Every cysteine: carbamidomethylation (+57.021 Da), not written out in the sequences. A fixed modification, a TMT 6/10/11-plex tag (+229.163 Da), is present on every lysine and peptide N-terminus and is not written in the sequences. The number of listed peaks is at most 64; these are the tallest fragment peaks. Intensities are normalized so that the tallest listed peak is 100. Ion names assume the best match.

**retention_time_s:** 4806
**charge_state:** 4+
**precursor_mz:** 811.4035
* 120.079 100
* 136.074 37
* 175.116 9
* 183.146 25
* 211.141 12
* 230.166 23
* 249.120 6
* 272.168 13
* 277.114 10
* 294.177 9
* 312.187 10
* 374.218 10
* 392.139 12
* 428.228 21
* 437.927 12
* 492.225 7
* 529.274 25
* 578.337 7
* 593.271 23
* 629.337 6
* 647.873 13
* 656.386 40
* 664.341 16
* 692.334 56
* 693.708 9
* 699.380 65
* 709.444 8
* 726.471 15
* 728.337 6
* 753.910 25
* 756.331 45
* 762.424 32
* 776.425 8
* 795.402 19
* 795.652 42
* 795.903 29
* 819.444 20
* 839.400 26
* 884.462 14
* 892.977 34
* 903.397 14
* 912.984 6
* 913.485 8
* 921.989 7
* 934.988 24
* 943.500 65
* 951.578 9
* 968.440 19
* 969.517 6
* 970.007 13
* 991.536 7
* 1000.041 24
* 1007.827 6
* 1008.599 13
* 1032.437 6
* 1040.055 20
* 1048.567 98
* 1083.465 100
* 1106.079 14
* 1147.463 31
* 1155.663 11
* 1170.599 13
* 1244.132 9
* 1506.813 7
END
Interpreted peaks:
175.116  y1+
272.168  y2+
726.471  y4+
951.578  y7+
1008.599  y8+
1155.663  y9+
578.337  y9++
656.386  y10++
437.927  y10+++
762.424  y12++
819.444  y13++
892.977  y14++
943.500  y15++
629.337  y15+++
1000.041  y16++
1048.567  y17++
699.380  y17+++
1106.079  y18++
1170.599  y19++
1244.132  y20++
492.225  b2+
593.271  b3+
756.331  b4+
903.397  b5+
1032.437  b6+
1147.463  b7+
709.444  y4-NH3+
647.873  y10-NH3++
1506.813  y12-NH3+
753.910  y12-NH3++
884.462  y14-NH3++
934.988  y15-NH3++
991.536  y16-NH3++
1040.055  y17-NH3++
428.228  b2-CH4SO+
529.274  b3-CH4SO+
692.334  b4-CH4SO+
839.400  b5-CH4SO+
968.440  b6-CH4SO+
1083.465  b7-CH4SO+
728.337  a4+
795.402  precursor-CH4SO++++
183.146  int(PL-CO)
211.141  int(PL)
249.120  int(TF)
277.114  int(FE)
294.177  int(PLT-H2O)
312.187  int(PLT)
392.139  int(FED)
120.079  imm(F)
136.074  imm(Y)
230.166  whole tag
795.652  precursor-CH4SO++++ M+1
795.903  precursor-CH4SO++++ M+2
Potential peptides:
- M(ox)DTYFEDPLTFNPDRFGPGAPKPR 99%
PTMs: oxidation on M1
Calculated mass: 3241.6272 Da
Error: -13.0 ppm
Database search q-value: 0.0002
From protein: Cholesterol 24-hydroxylase (Cyp46a1, Q9WVK8)
Protein positions: 401-424
Taxon: Mus musculus
Precursor neutral mass: 3241.585 Da
Order not fixed by the main ion series: M1-D2, P13-D14, P18-A20, P21-K22

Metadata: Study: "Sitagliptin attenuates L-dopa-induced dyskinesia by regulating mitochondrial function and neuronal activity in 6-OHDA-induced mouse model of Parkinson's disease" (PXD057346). Source species: Mus musculus. Proteins were subjected to digestion with trypsin. MS2 spectra: HCD, acquired on Orbitrap Exploris 240.